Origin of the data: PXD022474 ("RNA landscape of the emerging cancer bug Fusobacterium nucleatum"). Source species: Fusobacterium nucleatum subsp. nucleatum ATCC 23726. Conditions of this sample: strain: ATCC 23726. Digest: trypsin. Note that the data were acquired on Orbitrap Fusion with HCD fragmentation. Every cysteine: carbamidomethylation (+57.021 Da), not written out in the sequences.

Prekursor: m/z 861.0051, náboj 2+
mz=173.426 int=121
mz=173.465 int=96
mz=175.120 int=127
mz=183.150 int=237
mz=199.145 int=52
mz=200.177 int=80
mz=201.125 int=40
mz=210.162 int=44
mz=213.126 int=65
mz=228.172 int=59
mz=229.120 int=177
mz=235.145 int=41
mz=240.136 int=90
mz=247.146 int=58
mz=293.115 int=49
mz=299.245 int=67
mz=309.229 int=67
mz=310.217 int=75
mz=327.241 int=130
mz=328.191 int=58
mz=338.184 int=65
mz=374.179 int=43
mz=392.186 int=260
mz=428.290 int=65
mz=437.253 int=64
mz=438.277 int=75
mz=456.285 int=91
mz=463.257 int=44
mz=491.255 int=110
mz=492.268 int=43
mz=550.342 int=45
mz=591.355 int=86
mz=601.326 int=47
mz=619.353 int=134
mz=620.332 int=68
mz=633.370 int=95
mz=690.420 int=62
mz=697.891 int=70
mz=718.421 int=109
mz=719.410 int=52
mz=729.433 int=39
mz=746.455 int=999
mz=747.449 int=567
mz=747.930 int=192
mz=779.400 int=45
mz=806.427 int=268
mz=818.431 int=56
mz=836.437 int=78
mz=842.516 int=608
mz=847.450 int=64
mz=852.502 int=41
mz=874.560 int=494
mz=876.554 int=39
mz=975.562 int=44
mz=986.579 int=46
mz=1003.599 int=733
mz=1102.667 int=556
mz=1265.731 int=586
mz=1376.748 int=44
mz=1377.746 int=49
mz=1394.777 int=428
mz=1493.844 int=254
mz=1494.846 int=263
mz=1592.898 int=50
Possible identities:
#1 KVVEYVEKPVIVYR (very strong, 99%)
Chemical formula: C82H133N19O21 | Error: +1.9 ppm | Share of listed intensity explained: 70% | Bond coverage: 11 of 13 | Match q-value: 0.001 | Protein match: Major outer membrane protein (HMPREF0397_1003, D5RCR8) | Residues: 33-46 | Taxon: Fusobacterium nucleatum | Observed mass: 1719.996 Da | Cleavage: one end was not made by the enzyme | Stretches of unproven order: K1-V2, P9-V10
Identified fragments: y(1) = 175.120, int. VV = 199.145, a(2) = 200.177, int. VE-CO = 201.125, b(2)-H2O = 210.162, b(2) = 228.172, int. VE = 229.120, int. EY = 293.115, a(3) = 299.245, b(3)-H2O = 309.229, b(3)-NH3 = 310.217, b(3) = 327.241, int. VVE = 328.191, y(2) = 338.184, int. VEY = 392.186, a(4) = 428.290, y(3) = 437.253, b(4)-H2O = 438.277, b(4) = 456.285, int. VVEY = 491.255, y(4) = 550.342, a(5) = 591.355, b(5) = 619.353, y(10)^2 = 633.370, a(6) = 690.420, y(11)^2 = 697.891, b(6) = 718.421, y(6)-NH3 = 729.433, y(6) = 746.455, precursor-NH3^2 = 852.502, y(7) = 874.560, b(8) = 975.562, y(8)-NH3 = 986.579, y(8) = 1003.599, y(9) = 1102.667, y(10) = 1265.731, y(11)-NH3 = 1377.746, y(11) = 1394.777, y(12) = 1493.844, y(12)+i = 1494.846